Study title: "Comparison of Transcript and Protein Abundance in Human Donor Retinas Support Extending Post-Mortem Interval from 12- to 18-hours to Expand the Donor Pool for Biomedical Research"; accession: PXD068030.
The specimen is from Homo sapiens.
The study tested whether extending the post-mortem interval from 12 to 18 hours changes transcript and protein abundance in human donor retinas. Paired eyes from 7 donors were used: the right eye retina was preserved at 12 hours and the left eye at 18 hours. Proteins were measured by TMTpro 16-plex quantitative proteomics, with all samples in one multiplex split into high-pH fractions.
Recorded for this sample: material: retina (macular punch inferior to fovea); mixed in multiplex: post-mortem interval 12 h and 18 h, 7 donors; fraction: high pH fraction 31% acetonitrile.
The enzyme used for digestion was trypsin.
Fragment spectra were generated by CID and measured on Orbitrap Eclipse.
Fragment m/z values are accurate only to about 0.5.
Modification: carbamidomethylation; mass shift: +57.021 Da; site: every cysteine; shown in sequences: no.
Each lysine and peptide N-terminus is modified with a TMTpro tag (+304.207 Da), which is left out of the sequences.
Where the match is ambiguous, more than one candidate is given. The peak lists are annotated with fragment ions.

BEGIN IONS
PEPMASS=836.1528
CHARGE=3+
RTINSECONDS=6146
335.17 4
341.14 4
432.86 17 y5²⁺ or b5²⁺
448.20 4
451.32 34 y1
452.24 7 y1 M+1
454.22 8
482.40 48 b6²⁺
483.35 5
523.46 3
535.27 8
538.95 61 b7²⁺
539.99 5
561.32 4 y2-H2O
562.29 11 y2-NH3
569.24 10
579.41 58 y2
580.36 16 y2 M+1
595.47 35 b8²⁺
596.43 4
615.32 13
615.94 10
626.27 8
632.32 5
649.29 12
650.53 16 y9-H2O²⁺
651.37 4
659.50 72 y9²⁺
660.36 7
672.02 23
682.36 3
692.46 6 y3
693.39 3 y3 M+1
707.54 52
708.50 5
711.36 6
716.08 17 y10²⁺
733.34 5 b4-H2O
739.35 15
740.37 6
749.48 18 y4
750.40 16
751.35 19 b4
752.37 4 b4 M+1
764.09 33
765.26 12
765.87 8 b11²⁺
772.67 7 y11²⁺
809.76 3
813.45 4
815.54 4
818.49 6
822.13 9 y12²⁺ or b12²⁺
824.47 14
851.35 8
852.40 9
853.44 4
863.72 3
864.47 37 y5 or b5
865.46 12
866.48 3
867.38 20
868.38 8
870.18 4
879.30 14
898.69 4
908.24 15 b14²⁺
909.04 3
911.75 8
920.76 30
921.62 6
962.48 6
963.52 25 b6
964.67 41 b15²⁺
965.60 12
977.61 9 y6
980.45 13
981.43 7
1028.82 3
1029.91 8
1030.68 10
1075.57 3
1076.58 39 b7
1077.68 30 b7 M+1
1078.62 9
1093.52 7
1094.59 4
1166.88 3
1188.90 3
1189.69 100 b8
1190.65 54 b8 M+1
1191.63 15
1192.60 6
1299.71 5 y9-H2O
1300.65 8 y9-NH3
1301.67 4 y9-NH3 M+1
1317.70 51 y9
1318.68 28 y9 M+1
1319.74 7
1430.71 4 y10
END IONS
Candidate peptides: {"DLSMIVLLPNEIDGLQK": "confident"}
Calculated mass: 2505.4373 Da
Precursor mass error: -0.3 ppm
Share of listed intensity explained: 62%
Backbone bonds with an ion: 9 of 16
Stretches of unproven order: D1-M4, I5-V6, P9-E11, I12-D13